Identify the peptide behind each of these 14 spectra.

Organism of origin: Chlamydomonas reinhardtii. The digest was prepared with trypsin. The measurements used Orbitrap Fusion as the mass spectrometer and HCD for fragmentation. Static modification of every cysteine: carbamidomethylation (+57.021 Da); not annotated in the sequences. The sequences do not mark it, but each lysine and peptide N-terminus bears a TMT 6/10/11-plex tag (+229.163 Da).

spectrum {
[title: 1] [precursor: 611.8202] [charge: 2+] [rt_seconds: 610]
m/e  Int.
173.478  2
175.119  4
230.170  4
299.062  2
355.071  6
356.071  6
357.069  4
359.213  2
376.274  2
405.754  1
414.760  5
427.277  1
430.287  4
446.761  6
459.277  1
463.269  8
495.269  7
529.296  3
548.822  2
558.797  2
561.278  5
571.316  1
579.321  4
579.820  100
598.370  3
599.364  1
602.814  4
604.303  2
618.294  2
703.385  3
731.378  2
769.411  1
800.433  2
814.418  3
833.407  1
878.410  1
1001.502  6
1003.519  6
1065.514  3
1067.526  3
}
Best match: ESDGIM(ox)VAR, 90%
Modifications: oxidation on M6
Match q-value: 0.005
Order not fixed by the main ion series: S2-D3, V7-A8
Identified fragments: prec-CH4SO^2+ = 579.820 | b(3) = 561.278 | cleaved tag = 230.170 | y(1) = 175.119 | prec-H2O^2+ = 602.814 | y(6)-CH4SO = 598.370 | a(5) = 703.385 | b(6)-CH4SO = 814.418 | b(1) = 359.213 | b(5) = 731.378 | b(4) = 618.294 | b(6) = 878.410

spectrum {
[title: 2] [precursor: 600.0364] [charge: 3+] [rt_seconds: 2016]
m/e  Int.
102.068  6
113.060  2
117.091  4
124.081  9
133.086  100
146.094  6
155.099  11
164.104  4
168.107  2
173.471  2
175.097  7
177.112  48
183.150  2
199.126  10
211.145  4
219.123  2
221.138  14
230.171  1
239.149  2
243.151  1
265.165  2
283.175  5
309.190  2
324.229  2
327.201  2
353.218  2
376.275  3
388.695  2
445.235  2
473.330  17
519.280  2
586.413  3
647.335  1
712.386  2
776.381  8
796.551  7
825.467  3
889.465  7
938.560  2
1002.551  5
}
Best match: M(ox)AAQELLPLLPK, 99%
Modifications: oxidation on M1
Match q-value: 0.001
Order not fixed by the main ion series: M1-A3, P8-L9
Identified fragments: y(2) = 473.330 | b(5) = 776.381 | b(6) = 889.465 | y(5) = 796.551 | b(7) = 1002.551 | y(1) = 376.275 | y(3) = 586.413 | b(6)-CH4SO = 825.467 | b(3) = 519.280 | b(5)-CH4SO = 712.386 | b(4) = 647.335 | cleaved tag = 230.171

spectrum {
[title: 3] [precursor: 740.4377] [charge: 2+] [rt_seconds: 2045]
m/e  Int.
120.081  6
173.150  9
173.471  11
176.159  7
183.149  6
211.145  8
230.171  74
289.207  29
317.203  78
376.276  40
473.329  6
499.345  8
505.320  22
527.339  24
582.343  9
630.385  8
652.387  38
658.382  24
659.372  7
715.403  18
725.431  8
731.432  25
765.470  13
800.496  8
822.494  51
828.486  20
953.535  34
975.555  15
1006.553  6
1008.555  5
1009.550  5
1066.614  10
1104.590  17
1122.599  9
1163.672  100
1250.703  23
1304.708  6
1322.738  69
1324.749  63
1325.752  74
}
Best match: SPLMGLFEK, 99%
Modifications: only the fixed ones
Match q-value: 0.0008
Order not fixed by the main ion series: none
Identified fragments: y(8) = 1163.672 | b(1) = 317.203 | cleaved tag = 230.171 | y(5) = 822.494 | y(1) = 376.276 | y(3) = 652.387 | y(6) = 953.535 | a(1) = 289.207 | prec-H2O^2+ = 731.432 | b(3) = 527.339 | b(4) = 658.382 | y(2) = 505.320 | b(6) = 828.486 | b(5) = 715.403 | b(8) = 1104.590 | b(7) = 975.555 | y(4) = 765.470 | y(7) = 1066.614 | y(8)^2+ = 582.343 | a(6) = 800.496 | a(3) = 499.345 | a(4) = 630.385 | internal PL = 211.145 | internal PL-CO = 183.149 | immonium F = 120.081

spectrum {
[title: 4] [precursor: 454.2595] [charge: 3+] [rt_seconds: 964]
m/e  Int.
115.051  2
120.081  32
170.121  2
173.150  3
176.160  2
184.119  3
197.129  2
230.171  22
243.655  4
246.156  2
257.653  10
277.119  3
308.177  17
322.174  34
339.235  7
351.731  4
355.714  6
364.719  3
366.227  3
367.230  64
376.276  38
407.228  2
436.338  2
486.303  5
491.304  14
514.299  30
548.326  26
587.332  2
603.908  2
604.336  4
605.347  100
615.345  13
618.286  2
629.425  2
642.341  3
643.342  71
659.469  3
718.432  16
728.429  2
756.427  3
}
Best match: HFEIGGDK, 99%
Modifications: only the fixed ones
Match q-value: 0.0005
Order not fixed by the main ion series: none
Identified fragments: y(4) = 605.347 | b(3) = 643.342 | b(1) = 367.230 | y(1) = 376.276 | b(3)^2+ = 322.174 | immonium F = 120.081 | b(2) = 514.299 | y(3) = 548.326 | cleaved tag = 230.171 | y(5) = 718.432 | y(2) = 491.304 | a(3) = 615.345 | b(2)^2+ = 257.653 | a(1) = 339.235 | a(2) = 486.303 | internal FE = 277.119 | b(1)^2+ = 184.119 | b(4) = 756.427 | y(2)^2+ = 246.156 | a(4) = 728.429 | internal GG = 115.051 | y(4)-H2O = 587.332 | b(5)^2+ = 407.228

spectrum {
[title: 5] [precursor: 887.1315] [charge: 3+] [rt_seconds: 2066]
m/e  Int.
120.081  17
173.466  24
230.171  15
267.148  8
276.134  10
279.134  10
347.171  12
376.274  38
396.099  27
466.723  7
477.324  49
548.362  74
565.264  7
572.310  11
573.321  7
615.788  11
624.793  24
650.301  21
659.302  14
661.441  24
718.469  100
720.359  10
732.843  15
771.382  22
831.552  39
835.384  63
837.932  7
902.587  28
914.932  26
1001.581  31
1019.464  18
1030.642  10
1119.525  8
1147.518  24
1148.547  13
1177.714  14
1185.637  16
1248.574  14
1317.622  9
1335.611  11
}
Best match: AGGTGM(ox)DPSQTSFFQALGIATK, 99%
Modifications: oxidation on M6
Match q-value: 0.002
Order not fixed by the main ion series: A1-G5, P8-S9
Identified fragments: y(5) = 718.469 | y(3) = 548.362 | b(7) = 835.384 | y(2) = 477.324 | y(6) = 831.552 | y(1) = 376.274 | y(7) = 902.587 | b(10) = 1147.518 | y(4) = 661.441 | b(7)-CH4SO = 771.382 | b(9) = 1019.464 | immonium F = 120.081 | cleaved tag = 230.171 | b(11) = 1248.574 | y(9) = 1177.714 | internal FQA = 347.171 | b(12) = 1335.611 | internal FQ = 276.134 | y(8) = 1030.642 | b(6) = 720.359 | a(10) = 1119.525 | b(5) = 573.321

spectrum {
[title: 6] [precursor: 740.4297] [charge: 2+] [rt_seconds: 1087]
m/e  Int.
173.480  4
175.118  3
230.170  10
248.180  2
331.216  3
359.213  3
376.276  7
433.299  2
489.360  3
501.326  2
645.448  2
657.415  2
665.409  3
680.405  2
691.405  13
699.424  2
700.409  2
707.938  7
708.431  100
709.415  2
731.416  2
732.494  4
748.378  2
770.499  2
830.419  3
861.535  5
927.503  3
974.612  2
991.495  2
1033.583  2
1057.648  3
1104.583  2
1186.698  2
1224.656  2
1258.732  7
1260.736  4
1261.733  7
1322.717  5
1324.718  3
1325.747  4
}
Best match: EM(ox)IESGVIK, 99%
Modifications: oxidation on M2
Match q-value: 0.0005
Order not fixed by the main ion series: G6-V7
Identified fragments: prec-CH4SO^2+ = 708.431 | cleaved tag = 230.170 | y(1) = 376.276 | y(6) = 861.535 | y(5) = 732.494 | b(7)-CH4SO = 927.503 | a(1) = 331.216 | b(1) = 359.213 | y(2) = 489.360 | y(8)-CH4SO = 1057.648 | prec-H2O^2+ = 731.416 | b(7) = 991.495 | b(4) = 748.378 | y(7) = 974.612 | y(4) = 645.448 | b(8) = 1104.583

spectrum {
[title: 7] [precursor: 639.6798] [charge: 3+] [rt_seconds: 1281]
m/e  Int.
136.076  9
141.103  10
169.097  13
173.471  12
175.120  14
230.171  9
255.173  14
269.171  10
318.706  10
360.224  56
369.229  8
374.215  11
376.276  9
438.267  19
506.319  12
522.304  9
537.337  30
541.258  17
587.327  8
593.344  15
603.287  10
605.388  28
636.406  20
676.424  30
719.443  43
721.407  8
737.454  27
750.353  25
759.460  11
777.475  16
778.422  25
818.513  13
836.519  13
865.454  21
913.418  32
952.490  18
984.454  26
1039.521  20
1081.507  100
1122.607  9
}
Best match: HAVVTVPAYFNDAQR, 99%
Modifications: only the fixed ones
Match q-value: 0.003
Order not fixed by the main ion series: H1-A2, N11-D12, A13-Q14
Identified fragments: y(9) = 1081.507 | b(5)-H2O^2+ = 360.224 | b(5)-H2O = 719.443 | y(7) = 913.418 | b(3) = 537.337 | b(5) = 737.454 | y(8) = 984.454 | y(6) = 750.353 | b(4) = 636.406 | b(2) = 438.267 | y(9)^2+ = 541.258 | y(1) = 175.120 | b(6) = 836.519 | internal PA = 169.097 | b(6)-H2O = 818.513 | y(3) = 374.215 | internal PA-CO = 141.103 | y(5) = 603.287 | b(4)^2+ = 318.706 | b(3)^2+ = 269.171 | cleaved tag = 230.171 | immonium Y = 136.076 | b(5)^2+ = 369.229
Looks chimeric with: YLVATTSSSGQAYIAR, charge 3, m/z 639.68; its peaks: b(2) = 506.319 | y(4) = 522.304 | y(5) = 593.344 | b(3) = 605.388 | b(4) = 676.424 | b(5) = 777.475 | y(7) = 778.422 | y(8) = 865.454 | y(9) = 952.490 | y(10) = 1039.521

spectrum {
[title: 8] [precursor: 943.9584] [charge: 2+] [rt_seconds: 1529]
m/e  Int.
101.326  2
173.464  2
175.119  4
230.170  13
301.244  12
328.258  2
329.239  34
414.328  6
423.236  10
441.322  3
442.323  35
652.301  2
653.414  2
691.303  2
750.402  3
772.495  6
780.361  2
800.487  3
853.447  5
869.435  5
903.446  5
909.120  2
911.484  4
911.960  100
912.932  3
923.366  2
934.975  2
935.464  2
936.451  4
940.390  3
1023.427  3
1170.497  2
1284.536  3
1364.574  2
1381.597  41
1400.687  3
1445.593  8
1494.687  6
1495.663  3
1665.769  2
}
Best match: VIPNFM(ox)CQGGDFTR, 99%
Modifications: oxidation on M6
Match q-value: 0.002
Order not fixed by the main ion series: P3-N4, G9-D11, F12-T13
Identified fragments: prec-CH4SO^2+ = 911.960 | y(12)-CH4SO = 1381.597 | b(2) = 442.323 | b(1) = 329.239 | cleaved tag = 230.170 | a(1) = 301.244 | y(3) = 423.236 | y(12) = 1445.593 | y(13)-CH4SO = 1494.687 | a(2) = 414.328 | a(5) = 772.495 | y(1) = 175.119 | y(9)-CH4SO = 1023.427 | b(11)-CH4SO = 1400.687 | y(11)-CH4SO = 1284.536 | b(5) = 800.487 | y(8) = 940.390 | y(10)-CH4SO = 1170.497 | y(6) = 652.301 | b(4) = 653.414 | y(7) = 780.361 | y(8)-NH3 = 923.366

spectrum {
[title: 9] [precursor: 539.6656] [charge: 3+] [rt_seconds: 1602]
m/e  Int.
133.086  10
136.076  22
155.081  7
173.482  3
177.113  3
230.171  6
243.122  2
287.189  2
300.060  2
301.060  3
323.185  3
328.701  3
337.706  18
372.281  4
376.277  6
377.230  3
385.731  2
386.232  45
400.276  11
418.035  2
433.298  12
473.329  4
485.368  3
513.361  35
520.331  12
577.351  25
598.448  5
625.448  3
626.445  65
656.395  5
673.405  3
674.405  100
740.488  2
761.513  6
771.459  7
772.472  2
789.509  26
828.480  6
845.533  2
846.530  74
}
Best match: GILLYGPPGSGK, 99%
Modifications: only the fixed ones
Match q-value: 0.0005
Order not fixed by the main ion series: none
Identified fragments: y(5) = 674.405 | b(6) = 846.530 | b(4) = 626.445 | y(6)^2+ = 386.232 | b(3) = 513.361 | b(5) = 789.509 | y(4) = 577.351 | immonium Y = 136.076 | y(5)^2+ = 337.706 | y(3) = 520.331 | y(2) = 433.298 | b(2) = 400.276 | y(6) = 771.459 | internal GP = 155.081 | y(1) = 376.277 | y(7) = 828.480 | a(5) = 761.513 | cleaved tag = 230.171 | a(4) = 598.448 | y(5)-H2O = 656.395 | a(2) = 372.281 | y(5)-H2O^2+ = 328.701 | a(3) = 485.368 | y(6)-H2O^2+ = 377.230 | b(1) = 287.189

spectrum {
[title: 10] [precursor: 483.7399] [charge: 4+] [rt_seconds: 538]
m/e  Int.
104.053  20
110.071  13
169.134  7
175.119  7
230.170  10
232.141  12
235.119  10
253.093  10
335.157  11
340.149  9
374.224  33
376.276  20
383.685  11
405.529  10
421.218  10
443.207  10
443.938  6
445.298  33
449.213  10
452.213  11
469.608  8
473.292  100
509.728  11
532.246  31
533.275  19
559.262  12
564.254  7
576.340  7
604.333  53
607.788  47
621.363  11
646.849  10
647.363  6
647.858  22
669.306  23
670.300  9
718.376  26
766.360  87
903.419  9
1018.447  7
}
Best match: GSVMNPVDHPHGGGEGR, 99%
Modifications: only the fixed ones
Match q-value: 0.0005
Order not fixed by the main ion series: G1-S2, G12-E15
Identified fragments: b(3) = 473.292 | y(8) = 766.360 | b(4) = 604.333 | y(12)^2+ = 607.788 | a(3) = 445.298 | b(2) = 374.224 | y(6) = 532.246 | b(5) = 718.376 | y(7) = 669.306 | immonium M = 104.053 | immonium H = 110.071 | y(11)^2+ = 559.262 | y(2) = 232.141 | y(8)^2+ = 383.685 | y(7)^2+ = 335.157 | y(10)^2+ = 509.728 | y(9)^2+ = 452.213 | internal DH = 253.093 | internal HP = 235.119 | cleaved tag = 230.170 | y(12)^3+ = 405.529 | internal PVDH = 449.213 | y(9)-H2O^2+ = 443.207 | y(9) = 903.419 | a(4) = 576.340 | y(10) = 1018.447 | y(1) = 175.119

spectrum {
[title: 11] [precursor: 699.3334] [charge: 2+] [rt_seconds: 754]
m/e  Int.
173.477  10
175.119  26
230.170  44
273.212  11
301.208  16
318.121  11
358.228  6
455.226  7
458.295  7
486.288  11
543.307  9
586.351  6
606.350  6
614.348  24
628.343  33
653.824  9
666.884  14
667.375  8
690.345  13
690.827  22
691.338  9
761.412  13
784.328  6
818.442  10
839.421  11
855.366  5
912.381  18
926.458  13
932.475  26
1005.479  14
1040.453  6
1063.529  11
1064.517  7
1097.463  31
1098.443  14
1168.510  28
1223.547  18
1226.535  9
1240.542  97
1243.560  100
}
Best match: AGQGAFGNMCR, 99%
Modifications: only the fixed ones
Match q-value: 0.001
Order not fixed by the main ion series: none
Identified fragments: cleaved tag = 230.170 | y(10) = 1097.463 | y(1) = 175.119 | b(8) = 932.475 | b(5) = 614.348 | prec-NH3^2+ = 690.827 | y(8) = 912.381 | b(10) = 1223.547 | b(1) = 301.208 | b(6) = 761.412 | b(3) = 486.288 | b(9) = 1063.529 | a(1) = 273.212 | y(2)-NH3 = 318.121 | b(7) = 818.442 | b(4) = 543.307 | a(3) = 458.295 | a(5) = 586.351 | y(9) = 1040.453 | y(6) = 784.328 | b(2) = 358.228 | y(7) = 855.366

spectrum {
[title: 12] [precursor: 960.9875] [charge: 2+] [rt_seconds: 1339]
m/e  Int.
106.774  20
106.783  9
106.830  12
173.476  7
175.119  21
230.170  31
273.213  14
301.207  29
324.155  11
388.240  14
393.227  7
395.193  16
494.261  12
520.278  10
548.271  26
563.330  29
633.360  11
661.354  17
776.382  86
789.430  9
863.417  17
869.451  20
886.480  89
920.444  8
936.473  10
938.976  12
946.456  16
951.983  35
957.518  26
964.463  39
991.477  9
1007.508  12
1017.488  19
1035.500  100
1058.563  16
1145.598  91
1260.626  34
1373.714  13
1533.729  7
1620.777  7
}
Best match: ASCIDSTAPPEAVFAR, 99%
Modifications: only the fixed ones
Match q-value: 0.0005
Order not fixed by the main ion series: P10-E11, A12-V13, F14-A15
Identified fragments: b(8) = 1035.500 | y(11) = 1145.598 | y(8) = 886.480 | b(5) = 776.382 | b(7) = 964.463 | prec-H2O^2+ = 951.983 | y(12) = 1260.626 | cleaved tag = 230.170 | b(1) = 301.207 | y(5) = 563.330 | y(9) = 957.518 | b(3) = 548.271 | y(1) = 175.119 | y(8)-NH3 = 869.451 | b(8)-H2O = 1017.488 | b(6) = 863.417 | b(4) = 661.354 | y(10) = 1058.563 | b(7)-H2O = 946.456 | internal APPE = 395.193 | b(2) = 388.240 | a(1) = 273.213 | y(13) = 1373.714 | internal PPEAV = 494.261 | a(8) = 1007.508 | a(4) = 633.360 | internal PPE = 324.155 | a(3) = 520.278 | a(7) = 936.473 | y(7) = 789.430 | y(3) = 393.227 | y(15) = 1620.777 | y(14) = 1533.729

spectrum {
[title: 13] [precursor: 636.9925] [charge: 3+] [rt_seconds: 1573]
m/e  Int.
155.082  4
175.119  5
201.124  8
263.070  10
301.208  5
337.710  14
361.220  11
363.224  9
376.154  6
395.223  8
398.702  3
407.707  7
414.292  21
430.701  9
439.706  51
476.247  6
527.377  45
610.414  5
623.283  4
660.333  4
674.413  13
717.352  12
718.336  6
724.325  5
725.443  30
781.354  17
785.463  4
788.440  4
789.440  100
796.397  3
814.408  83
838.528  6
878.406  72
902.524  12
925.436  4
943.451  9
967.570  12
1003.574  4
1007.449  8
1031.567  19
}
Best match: AILM(ox)DLEPGTM(ox)DSVR, 99%
Modifications: oxidation on M4 and oxidation on M11
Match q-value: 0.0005
Order not fixed by the main ion series: S13-V14
Identified fragments: b(5) = 789.440 | y(8)-CH4SO = 814.408 | y(8) = 878.406 | y(8)^2+ = 439.706 | b(3) = 527.377 | b(5)-CH4SO = 725.443 | b(2) = 414.292 | b(7) = 1031.567 | y(7) = 781.354 | b(4) = 674.413 | b(6) = 902.524 | y(7)-CH4SO = 717.352 | b(7)-CH4SO = 967.570 | y(3) = 361.220 | internal M(ox)D = 263.070 | y(8)-H2O^2+ = 430.701 | y(9)-CH4SO = 943.451 | y(9) = 1007.449 | y(8)-CH4SO^2+ = 407.707 | b(6)-CH4SO = 838.528 | internal LM(ox)D = 376.154 | y(4) = 476.247 | y(1) = 175.119 | b(1) = 301.208 | y(6) = 724.325 | b(4)-CH4SO = 610.414 | y(5) = 623.283 | y(6)-CH4SO = 660.333 | a(7) = 1003.574 | internal PG = 155.082

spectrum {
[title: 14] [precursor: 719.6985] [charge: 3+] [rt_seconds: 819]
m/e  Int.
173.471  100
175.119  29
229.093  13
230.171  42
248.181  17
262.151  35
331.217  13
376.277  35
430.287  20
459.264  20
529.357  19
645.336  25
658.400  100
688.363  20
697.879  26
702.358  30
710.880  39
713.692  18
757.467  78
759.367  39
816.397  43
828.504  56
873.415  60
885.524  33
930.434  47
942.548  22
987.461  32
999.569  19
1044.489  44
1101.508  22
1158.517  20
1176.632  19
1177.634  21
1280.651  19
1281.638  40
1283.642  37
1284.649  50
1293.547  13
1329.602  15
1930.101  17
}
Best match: TVVEVAGGGGGGGGGGGGGENAVR, 99%
Modifications: only the fixed ones
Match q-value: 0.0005
Order not fixed by the main ion series: G19-E20, N21-V23
Identified fragments: b(4) = 658.400 | b(5) = 757.467 | y(10) = 873.415 | b(6) = 828.504 | y(11) = 930.434 | y(13) = 1044.489 | y(9) = 816.397 | cleaved tag = 230.171 | y(8) = 759.367 | b(7) = 885.524 | y(12) = 987.461 | y(7) = 702.358 | y(1) = 175.119 | y(6) = 645.336 | y(14) = 1101.508 | b(8) = 942.548 | y(4) = 459.264 | b(2) = 430.287 | y(15) = 1158.517 | b(3) = 529.357 | b(9) = 999.569 | prec-H2O^3+ = 713.692 | y(18) = 1329.602 | internal GGGG = 229.093 | b(1) = 331.217